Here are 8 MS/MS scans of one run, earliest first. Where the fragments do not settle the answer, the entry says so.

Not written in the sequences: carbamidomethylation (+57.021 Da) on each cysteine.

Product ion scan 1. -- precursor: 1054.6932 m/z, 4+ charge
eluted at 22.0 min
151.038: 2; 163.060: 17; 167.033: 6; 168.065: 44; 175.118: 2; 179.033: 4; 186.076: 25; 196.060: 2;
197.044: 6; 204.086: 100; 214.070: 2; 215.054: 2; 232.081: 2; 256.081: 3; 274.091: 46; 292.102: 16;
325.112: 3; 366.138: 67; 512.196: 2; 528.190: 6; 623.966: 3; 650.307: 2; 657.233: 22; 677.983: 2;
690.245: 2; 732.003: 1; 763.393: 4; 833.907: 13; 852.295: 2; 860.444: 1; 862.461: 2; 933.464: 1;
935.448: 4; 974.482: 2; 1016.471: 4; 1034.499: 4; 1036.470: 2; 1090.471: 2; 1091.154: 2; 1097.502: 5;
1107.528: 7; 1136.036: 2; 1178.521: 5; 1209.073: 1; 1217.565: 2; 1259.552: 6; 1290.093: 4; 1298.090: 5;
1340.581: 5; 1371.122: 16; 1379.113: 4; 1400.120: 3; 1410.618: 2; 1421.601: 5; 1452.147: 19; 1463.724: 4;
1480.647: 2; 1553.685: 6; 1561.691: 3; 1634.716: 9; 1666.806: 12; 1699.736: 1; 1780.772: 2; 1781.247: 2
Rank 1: SENASLVLSSSNQK plus an N-glycan near 2750 Da; its composition is open, taking the precursor as the M+2 isotope peak, probability 0.90
Annotation:
151.038: 2 = unknown; 163.060: 17 = unknown; 167.033: 6 = unknown; 168.065: 44 = HexNAc-2H2O oxonium; 175.118: 2 = unknown; 179.033: 4 = unknown; 186.076: 25 = HexNAc-H2O oxonium; 196.060: 2 = unknown;
197.044: 6 = unknown; 204.086: 100 = HexNAc oxonium; 214.070: 2 = unknown; 215.054: 2 = unknown; 232.081: 2 = unknown; 256.081: 3 = unknown; 274.091: 46 = unknown; 292.102: 16 = unknown;
325.112: 3 = unknown; 366.138: 67 = HexHexNAc oxonium; 512.196: 2 = HexHexNAcFuc oxonium; 528.190: 6 = Hex2HexNAc oxonium; 623.966: 3 = Y2+++; 650.307: 2 = y6; 657.233: 22 = unknown; 677.983: 2 = Y3+++;
690.245: 2 = unknown; 732.003: 1 = Y4+++; 763.393: 4 = y7; 833.907: 13 = Y1++; 852.295: 2 = unknown; 860.444: 1 = unknown; 862.461: 2 = y8; 933.464: 1 = unknown;
935.448: 4 = Y2++; 974.482: 2 = unknown; 1016.471: 4 = Y3++; 1034.499: 4 = unknown; 1036.470: 2 = unknown; 1090.471: 2 = unknown; 1091.154: 2 = unknown; 1097.502: 5 = Y4++;
1107.528: 7 = unknown; 1136.036: 2 = unknown; 1178.521: 5 = Y5++; 1209.073: 1 = unknown; 1217.565: 2 = unknown; 1259.552: 6 = unknown; 1290.093: 4 = unknown; 1298.090: 5 = unknown;
1340.581: 5 = unknown; 1371.122: 16 = unknown; 1379.113: 4 = unknown; 1400.120: 3 = unknown; 1410.618: 2 = unknown; 1421.601: 5 = unknown; 1452.147: 19 = unknown; 1463.724: 4 = Y0;
1480.647: 2 = unknown; 1553.685: 6 = unknown; 1561.691: 3 = unknown; 1634.716: 9 = unknown; 1666.806: 12 = Y1; 1699.736: 1 = unknown; 1780.772: 2 = unknown; 1781.247: 2 = unknown

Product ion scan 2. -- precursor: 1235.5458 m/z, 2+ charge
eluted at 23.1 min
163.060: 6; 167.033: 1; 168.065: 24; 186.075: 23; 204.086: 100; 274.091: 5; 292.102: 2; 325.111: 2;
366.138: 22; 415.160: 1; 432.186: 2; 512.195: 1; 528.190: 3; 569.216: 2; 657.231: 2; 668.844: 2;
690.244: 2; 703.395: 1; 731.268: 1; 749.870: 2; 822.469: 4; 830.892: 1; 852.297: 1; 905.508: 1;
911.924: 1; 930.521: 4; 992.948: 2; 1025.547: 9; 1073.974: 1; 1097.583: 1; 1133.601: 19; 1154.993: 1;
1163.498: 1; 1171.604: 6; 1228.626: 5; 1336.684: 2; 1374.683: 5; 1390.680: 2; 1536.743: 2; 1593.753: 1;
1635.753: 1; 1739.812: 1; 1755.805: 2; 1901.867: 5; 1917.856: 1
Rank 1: not identified

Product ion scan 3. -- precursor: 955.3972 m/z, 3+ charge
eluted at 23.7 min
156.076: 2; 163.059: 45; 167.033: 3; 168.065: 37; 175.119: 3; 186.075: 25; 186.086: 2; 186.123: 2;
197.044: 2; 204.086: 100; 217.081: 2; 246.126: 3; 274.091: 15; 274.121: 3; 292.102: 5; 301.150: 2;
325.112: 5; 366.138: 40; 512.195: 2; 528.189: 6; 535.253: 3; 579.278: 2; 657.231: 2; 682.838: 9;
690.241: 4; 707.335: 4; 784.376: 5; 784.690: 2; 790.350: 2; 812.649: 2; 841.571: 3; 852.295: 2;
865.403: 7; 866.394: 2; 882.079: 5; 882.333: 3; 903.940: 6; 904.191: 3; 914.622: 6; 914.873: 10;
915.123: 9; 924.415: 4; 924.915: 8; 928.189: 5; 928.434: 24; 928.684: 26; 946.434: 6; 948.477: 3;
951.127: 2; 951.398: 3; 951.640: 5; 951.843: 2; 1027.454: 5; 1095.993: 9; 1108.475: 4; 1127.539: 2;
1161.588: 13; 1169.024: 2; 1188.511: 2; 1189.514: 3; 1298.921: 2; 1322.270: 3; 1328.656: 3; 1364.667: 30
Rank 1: NVTAQICIDK plus an N-glycan near 1703 Da; its composition is open, probability 0.90
Annotation:
156.076: 2 = unknown; 163.059: 45 = unknown; 167.033: 3 = unknown; 168.065: 37 = HexNAc-2H2O oxonium; 175.119: 3 = unknown; 186.075: 25 = HexNAc-H2O oxonium; 186.086: 2 = unknown; 186.123: 2 = a2;
197.044: 2 = unknown; 204.086: 100 = HexNAc oxonium; 217.081: 2 = unknown; 246.126: 3 = internal-IC-CO; 274.091: 15 = unknown; 274.121: 3 = internal-IC; 292.102: 5 = unknown; 301.150: 2 = internal-TAQ;
325.112: 5 = unknown; 366.138: 40 = HexHexNAc oxonium; 512.195: 2 = unknown; 528.189: 6 = Hex2HexNAc oxonium; 535.253: 3 = y4; 579.278: 2 = unknown; 657.231: 2 = unknown; 682.838: 9 = Y1++;
690.241: 4 = unknown; 707.335: 4 = unknown; 784.376: 5 = Y2++; 784.690: 2 = unknown; 790.350: 2 = unknown; 812.649: 2 = unknown; 841.571: 3 = unknown; 852.295: 2 = unknown;
865.403: 7 = Y3++; 866.394: 2 = unknown; 882.079: 5 = unknown; 882.333: 3 = unknown; 903.940: 6 = unknown; 904.191: 3 = unknown; 914.622: 6 = unknown; 914.873: 10 = unknown;
915.123: 9 = unknown; 924.415: 4 = unknown; 924.915: 8 = unknown; 928.189: 5 = unknown; 928.434: 24 = unknown; 928.684: 26 = unknown; 946.434: 6 = Y4++; 948.477: 3 = y8;
951.127: 2 = unknown; 951.398: 3 = unknown; 951.640: 5 = unknown; 951.843: 2 = unknown; 1027.454: 5 = Y5++; 1095.993: 9 = unknown; 1108.475: 4 = unknown; 1127.539: 2 = unknown;
1161.588: 13 = Y0; 1169.024: 2 = unknown; 1188.511: 2 = unknown; 1189.514: 3 = unknown; 1298.921: 2 = unknown; 1322.270: 3 = unknown; 1328.656: 3 = unknown; 1364.667: 30 = Y1

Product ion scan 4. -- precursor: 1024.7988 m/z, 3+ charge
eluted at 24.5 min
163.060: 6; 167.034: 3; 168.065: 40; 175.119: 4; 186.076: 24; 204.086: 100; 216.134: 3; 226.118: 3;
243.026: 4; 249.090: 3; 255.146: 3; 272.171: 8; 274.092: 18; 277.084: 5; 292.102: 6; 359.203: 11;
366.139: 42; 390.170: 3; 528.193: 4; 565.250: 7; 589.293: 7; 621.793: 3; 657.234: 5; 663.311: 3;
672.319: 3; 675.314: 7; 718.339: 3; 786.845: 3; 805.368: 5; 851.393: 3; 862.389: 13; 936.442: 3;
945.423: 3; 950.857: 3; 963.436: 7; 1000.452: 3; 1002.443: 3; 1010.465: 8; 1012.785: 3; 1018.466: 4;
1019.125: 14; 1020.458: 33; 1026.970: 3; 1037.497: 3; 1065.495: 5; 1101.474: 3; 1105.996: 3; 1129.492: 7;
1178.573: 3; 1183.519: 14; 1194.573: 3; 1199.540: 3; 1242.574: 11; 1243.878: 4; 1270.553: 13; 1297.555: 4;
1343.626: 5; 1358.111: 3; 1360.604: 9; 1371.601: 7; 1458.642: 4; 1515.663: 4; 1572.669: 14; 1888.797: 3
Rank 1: unknown

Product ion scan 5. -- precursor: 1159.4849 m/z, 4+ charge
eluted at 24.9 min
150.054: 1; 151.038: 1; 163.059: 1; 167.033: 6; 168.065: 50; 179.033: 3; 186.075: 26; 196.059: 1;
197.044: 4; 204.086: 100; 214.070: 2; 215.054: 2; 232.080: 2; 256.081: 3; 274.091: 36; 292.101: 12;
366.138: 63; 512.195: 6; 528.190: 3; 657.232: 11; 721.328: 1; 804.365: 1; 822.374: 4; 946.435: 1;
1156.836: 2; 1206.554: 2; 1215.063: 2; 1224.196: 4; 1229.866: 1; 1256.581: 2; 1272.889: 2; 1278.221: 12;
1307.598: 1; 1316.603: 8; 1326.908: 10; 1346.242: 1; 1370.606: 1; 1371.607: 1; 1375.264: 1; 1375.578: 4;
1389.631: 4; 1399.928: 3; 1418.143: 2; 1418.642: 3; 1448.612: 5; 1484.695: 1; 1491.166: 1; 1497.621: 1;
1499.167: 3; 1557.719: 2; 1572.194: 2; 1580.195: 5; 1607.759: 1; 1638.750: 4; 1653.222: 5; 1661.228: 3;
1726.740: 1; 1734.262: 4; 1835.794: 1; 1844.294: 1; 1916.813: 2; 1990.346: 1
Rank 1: FTFTSHTPGEHQICLHSNSTK with an N-glycan of about 2206 Da, composition not settled, probability 0.90
Annotation:
150.054: 1 = unknown; 151.038: 1 = unknown; 163.059: 1 = unknown; 167.033: 6 = unknown; 168.065: 50 = HexNAc-2H2O oxonium; 179.033: 3 = unknown; 186.075: 26 = HexNAc-H2O oxonium; 196.059: 1 = unknown;
197.044: 4 = unknown; 204.086: 100 = HexNAc oxonium; 214.070: 2 = unknown; 215.054: 2 = unknown; 232.080: 2 = unknown; 256.081: 3 = unknown; 274.091: 36 = NeuAc-H2O oxonium; 292.101: 12 = NeuAc oxonium;
366.138: 63 = HexHexNAc oxonium; 512.195: 6 = HexHexNAcFuc oxonium; 528.190: 3 = Hex2HexNAc oxonium; 657.232: 11 = HexHexNAcNeuAc oxonium; 721.328: 1 = b6; 804.365: 1 = b7-H2O; 822.374: 4 = b7; 946.435: 1 = y8;
1156.836: 2 = unknown; 1206.554: 2 = unknown; 1215.063: 2 = Y0++; 1224.196: 4 = unknown; 1229.866: 1 = unknown; 1256.581: 2 = unknown; 1272.889: 2 = unknown; 1278.221: 12 = unknown;
1307.598: 1 = unknown; 1316.603: 8 = Y1++; 1326.908: 10 = unknown; 1346.242: 1 = unknown; 1370.606: 1 = b12; 1371.607: 1 = b12 isotope; 1375.264: 1 = unknown; 1375.578: 4 = unknown;
1389.631: 4 = Y1+Fuc++; 1399.928: 3 = unknown; 1418.143: 2 = Y2++; 1418.642: 3 = Y2++ isotope; 1448.612: 5 = unknown; 1484.695: 1 = unknown; 1491.166: 1 = Y2+Fuc++; 1497.621: 1 = unknown;
1499.167: 3 = Y3++; 1557.719: 2 = unknown; 1572.194: 2 = unknown; 1580.195: 5 = Y4++; 1607.759: 1 = y14; 1638.750: 4 = unknown; 1653.222: 5 = unknown; 1661.228: 3 = Y5++;
1726.740: 1 = unknown; 1734.262: 4 = unknown; 1835.794: 1 = unknown; 1844.294: 1 = unknown; 1916.813: 2 = unknown; 1990.346: 1 = unknown

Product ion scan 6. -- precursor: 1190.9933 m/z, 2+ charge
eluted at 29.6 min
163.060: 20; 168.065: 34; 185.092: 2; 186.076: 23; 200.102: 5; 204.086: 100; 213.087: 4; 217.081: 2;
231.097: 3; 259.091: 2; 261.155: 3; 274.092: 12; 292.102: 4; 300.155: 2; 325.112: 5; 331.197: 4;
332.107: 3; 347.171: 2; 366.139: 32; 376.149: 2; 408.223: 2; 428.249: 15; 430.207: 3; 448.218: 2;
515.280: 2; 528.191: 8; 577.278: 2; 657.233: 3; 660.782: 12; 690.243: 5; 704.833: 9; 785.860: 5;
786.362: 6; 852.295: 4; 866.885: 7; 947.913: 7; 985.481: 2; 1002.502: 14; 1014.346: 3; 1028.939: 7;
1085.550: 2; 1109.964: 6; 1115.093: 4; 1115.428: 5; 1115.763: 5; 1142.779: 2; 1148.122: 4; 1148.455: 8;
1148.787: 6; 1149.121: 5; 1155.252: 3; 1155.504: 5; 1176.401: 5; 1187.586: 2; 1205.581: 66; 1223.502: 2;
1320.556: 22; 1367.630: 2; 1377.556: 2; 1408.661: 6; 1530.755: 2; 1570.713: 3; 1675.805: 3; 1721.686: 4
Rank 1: AQFTFFNK, glycosylated (about 1378 Da of glycan, composition uncertain), probability 0.90
Annotation:
163.060: 20 = unknown; 168.065: 34 = HexNAc-2H2O oxonium; 185.092: 2 = unknown; 186.076: 23 = HexNAc-H2O oxonium; 200.102: 5 = b2; 204.086: 100 = HexNAc oxonium; 213.087: 4 = unknown; 217.081: 2 = unknown;
231.097: 3 = unknown; 259.091: 2 = unknown; 261.155: 3 = y2; 274.092: 12 = unknown; 292.102: 4 = unknown; 300.155: 2 = unknown; 325.112: 5 = unknown; 331.197: 4 = unknown;
332.107: 3 = unknown; 347.171: 2 = b3; 366.139: 32 = HexHexNAc oxonium; 376.149: 2 = unknown; 408.223: 2 = y3; 428.249: 15 = unknown; 430.207: 3 = b4-H2O; 448.218: 2 = b4;
515.280: 2 = unknown; 528.191: 8 = Hex2HexNAc oxonium; 577.278: 2 = b5-H2O; 657.233: 3 = unknown; 660.782: 12 = unknown; 690.243: 5 = unknown; 704.833: 9 = Y2++; 785.860: 5 = Y3++;
786.362: 6 = Y3++ isotope; 852.295: 4 = unknown; 866.885: 7 = Y4++; 947.913: 7 = Y5++; 985.481: 2 = unknown; 1002.502: 14 = Y0; 1014.346: 3 = unknown; 1028.939: 7 = unknown;
1085.550: 2 = unknown; 1109.964: 6 = unknown; 1115.093: 4 = unknown; 1115.428: 5 = unknown; 1115.763: 5 = unknown; 1142.779: 2 = unknown; 1148.122: 4 = unknown; 1148.455: 8 = unknown;
1148.787: 6 = unknown; 1149.121: 5 = unknown; 1155.252: 3 = unknown; 1155.504: 5 = unknown; 1176.401: 5 = unknown; 1187.586: 2 = unknown; 1205.581: 66 = Y1; 1223.502: 2 = unknown;
1320.556: 22 = unknown; 1367.630: 2 = unknown; 1377.556: 2 = unknown; 1408.661: 6 = Y2; 1530.755: 2 = unknown; 1570.713: 3 = Y3; 1675.805: 3 = unknown; 1721.686: 4 = unknown

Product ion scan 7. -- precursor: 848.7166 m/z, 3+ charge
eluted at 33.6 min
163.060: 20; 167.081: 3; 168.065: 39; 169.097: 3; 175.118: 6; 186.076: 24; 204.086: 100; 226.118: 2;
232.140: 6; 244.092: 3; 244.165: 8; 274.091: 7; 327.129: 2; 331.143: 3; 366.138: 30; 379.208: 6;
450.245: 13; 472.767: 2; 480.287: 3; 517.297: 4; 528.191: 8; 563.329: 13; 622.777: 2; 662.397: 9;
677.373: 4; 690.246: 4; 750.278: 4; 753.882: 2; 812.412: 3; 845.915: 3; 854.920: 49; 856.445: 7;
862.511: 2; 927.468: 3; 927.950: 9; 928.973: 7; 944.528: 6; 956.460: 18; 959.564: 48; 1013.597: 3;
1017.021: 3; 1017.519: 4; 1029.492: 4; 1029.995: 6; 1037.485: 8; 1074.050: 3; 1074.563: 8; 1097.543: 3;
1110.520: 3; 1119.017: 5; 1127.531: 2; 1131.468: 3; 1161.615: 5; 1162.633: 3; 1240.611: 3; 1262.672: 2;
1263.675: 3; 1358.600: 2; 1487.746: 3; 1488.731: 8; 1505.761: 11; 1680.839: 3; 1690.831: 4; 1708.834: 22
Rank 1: ENTSDPSLVIAFGR with an N-glycan of about 1038 Da, composition not settled, probability 0.90
Annotation:
163.060: 20 = unknown; 167.081: 3 = unknown; 168.065: 39 = HexNAc-2H2O oxonium; 169.097: 3 = unknown; 175.118: 6 = y1; 186.076: 24 = HexNAc-H2O oxonium; 204.086: 100 = HexNAc oxonium; 226.118: 2 = unknown;
232.140: 6 = y2; 244.092: 3 = b2; 244.165: 8 = unknown; 274.091: 7 = unknown; 327.129: 2 = b3-H2O; 331.143: 3 = unknown; 366.138: 30 = HexHexNAc oxonium; 379.208: 6 = y3;
450.245: 13 = y4; 472.767: 2 = unknown; 480.287: 3 = y9++; 517.297: 4 = unknown; 528.191: 8 = Hex2HexNAc oxonium; 563.329: 13 = y5; 622.777: 2 = unknown; 662.397: 9 = y6;
677.373: 4 = unknown; 690.246: 4 = unknown; 750.278: 4 = unknown; 753.882: 2 = unknown; 812.412: 3 = unknown; 845.915: 3 = unknown; 854.920: 49 = Y1++; 856.445: 7 = unknown;
862.511: 2 = y8; 927.468: 3 = unknown; 927.950: 9 = Y1+Fuc++; 928.973: 7 = unknown; 944.528: 6 = unknown; 956.460: 18 = Y2++; 959.564: 48 = y9; 1013.597: 3 = unknown;
1017.021: 3 = unknown; 1017.519: 4 = unknown; 1029.492: 4 = Y2+Fuc++; 1029.995: 6 = Y2+Fuc++ isotope; 1037.485: 8 = Y3++; 1074.050: 3 = unknown; 1074.563: 8 = unknown; 1097.543: 3 = unknown;
1110.520: 3 = b11-NH3; 1119.017: 5 = unknown; 1127.531: 2 = unknown; 1131.468: 3 = unknown; 1161.615: 5 = y11; 1162.633: 3 = unknown; 1240.611: 3 = unknown; 1262.672: 2 = y12;
1263.675: 3 = y12 isotope; 1358.600: 2 = unknown; 1487.746: 3 = unknown; 1488.731: 8 = unknown; 1505.761: 11 = Y0; 1680.839: 3 = unknown; 1690.831: 4 = unknown; 1708.834: 22 = Y1

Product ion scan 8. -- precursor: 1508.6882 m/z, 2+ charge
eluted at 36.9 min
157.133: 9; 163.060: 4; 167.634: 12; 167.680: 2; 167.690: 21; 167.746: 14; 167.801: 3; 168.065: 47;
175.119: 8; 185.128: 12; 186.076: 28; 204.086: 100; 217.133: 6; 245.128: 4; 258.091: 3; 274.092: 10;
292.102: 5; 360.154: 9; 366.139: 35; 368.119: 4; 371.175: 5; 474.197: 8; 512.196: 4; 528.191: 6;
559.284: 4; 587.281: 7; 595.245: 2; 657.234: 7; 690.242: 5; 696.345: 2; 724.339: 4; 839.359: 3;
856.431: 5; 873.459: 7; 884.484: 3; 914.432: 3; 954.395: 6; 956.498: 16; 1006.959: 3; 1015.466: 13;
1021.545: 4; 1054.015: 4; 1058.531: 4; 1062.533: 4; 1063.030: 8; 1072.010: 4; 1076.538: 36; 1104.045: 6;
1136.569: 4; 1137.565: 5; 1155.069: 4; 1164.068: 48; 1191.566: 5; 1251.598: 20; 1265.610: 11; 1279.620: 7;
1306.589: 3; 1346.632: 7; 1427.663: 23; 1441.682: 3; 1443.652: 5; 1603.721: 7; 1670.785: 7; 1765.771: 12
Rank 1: ALLPFDNLHDDPCLLTNR carrying about 892 Da of N-glycan of unsettled composition, probability 0.90
Annotation:
157.133: 9 = a2; 163.060: 4 = unknown; 167.634: 12 = unknown; 167.680: 2 = unknown; 167.690: 21 = unknown; 167.746: 14 = unknown; 167.801: 3 = unknown; 168.065: 47 = HexNAc-2H2O oxonium;
175.119: 8 = y1; 185.128: 12 = b2; 186.076: 28 = HexNAc-H2O oxonium; 204.086: 100 = HexNAc oxonium; 217.133: 6 = internal-PF-CO; 245.128: 4 = internal-PF; 258.091: 3 = internal-PC; 274.092: 10 = unknown;
292.102: 5 = unknown; 360.154: 9 = internal-PFD; 366.139: 35 = HexHexNAc oxonium; 368.119: 4 = internal-HDD; 371.175: 5 = internal-PCL; 474.197: 8 = internal-PFDN; 512.196: 4 = unknown; 528.191: 6 = Hex2HexNAc oxonium;
559.284: 4 = unknown; 587.281: 7 = internal-PFDNL; 595.245: 2 = unknown; 657.234: 7 = unknown; 690.242: 5 = unknown; 696.345: 2 = unknown; 724.339: 4 = internal-PFDNLH; 839.359: 3 = unknown;
856.431: 5 = y7-NH3; 873.459: 7 = y7; 884.484: 3 = b8; 914.432: 3 = unknown; 954.395: 6 = unknown; 956.498: 16 = unknown; 1006.959: 3 = unknown; 1015.466: 13 = unknown;
1021.545: 4 = b9; 1054.015: 4 = unknown; 1058.531: 4 = unknown; 1062.533: 4 = Y0++; 1063.030: 8 = Y0++ isotope; 1072.010: 4 = unknown; 1076.538: 36 = unknown; 1104.045: 6 = unknown;
1136.569: 4 = b10; 1137.565: 5 = b10 isotope; 1155.069: 4 = unknown; 1164.068: 48 = Y1++; 1191.566: 5 = unknown; 1251.598: 20 = b11; 1265.610: 11 = Y2++; 1279.620: 7 = unknown;
1306.589: 3 = unknown; 1346.632: 7 = Y3++; 1427.663: 23 = Y4++; 1441.682: 3 = unknown; 1443.652: 5 = unknown; 1603.721: 7 = unknown; 1670.785: 7 = unknown; 1765.771: 12 = unknown

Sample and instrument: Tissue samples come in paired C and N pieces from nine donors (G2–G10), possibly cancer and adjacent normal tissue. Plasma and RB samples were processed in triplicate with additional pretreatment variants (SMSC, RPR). The proteins were cleaved with trypsin. Fragmentation was carried out by HCD.